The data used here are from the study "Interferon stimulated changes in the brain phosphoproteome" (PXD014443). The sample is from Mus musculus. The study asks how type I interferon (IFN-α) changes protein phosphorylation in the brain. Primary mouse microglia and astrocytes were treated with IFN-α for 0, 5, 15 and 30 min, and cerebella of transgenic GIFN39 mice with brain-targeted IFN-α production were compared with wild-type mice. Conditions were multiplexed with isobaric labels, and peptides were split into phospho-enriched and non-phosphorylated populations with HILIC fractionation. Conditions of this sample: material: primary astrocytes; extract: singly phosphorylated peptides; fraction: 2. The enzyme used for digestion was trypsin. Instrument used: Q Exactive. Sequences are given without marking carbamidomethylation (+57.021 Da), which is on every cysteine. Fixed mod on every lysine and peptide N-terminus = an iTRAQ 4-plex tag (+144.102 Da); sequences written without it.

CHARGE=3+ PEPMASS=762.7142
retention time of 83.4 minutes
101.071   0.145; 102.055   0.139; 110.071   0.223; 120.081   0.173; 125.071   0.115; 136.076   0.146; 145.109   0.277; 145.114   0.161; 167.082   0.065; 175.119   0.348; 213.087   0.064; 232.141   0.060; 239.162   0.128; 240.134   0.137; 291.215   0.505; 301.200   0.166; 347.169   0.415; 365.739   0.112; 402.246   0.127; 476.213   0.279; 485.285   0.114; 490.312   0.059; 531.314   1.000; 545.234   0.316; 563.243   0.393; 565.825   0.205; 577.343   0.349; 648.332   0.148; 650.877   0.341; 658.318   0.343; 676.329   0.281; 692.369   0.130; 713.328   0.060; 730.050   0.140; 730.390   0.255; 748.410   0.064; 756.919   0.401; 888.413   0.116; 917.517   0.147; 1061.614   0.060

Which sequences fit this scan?
SDESLPDGLS[+79.9663]PKDSAQK
Est. probability: 0.99

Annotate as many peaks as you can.
y1 at 291.22, y3 at 490.31, y4 at 577.34, y5 at 692.37, y7 at 1061.61, y7++ at 531.31, b1 at 232.14, b2 at 347.17, b3 at 476.21, b4 at 563.24, b5 at 676.33, b7 at 888.41, y2-NH3 at 402.25, y8-H3PO4++ at 565.83, y10-H3PO4++ at 650.88, y12-H3PO4++ at 756.92, b4-H2O at 545.23, b5-H2O at 658.32, a5 at 648.33, precursor-H3PO4+++ at 730.05, PD internal at 213.09, PKD internal at 485.29, immonium Q at 101.07, immonium E at 102.06, whole tag at 145.11, precursor-H3PO4+++ M+1 at 730.39

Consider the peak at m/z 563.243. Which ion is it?
The ion b4 accounts for m/z 563.243: the first 4 residues (SDES), charge 1+.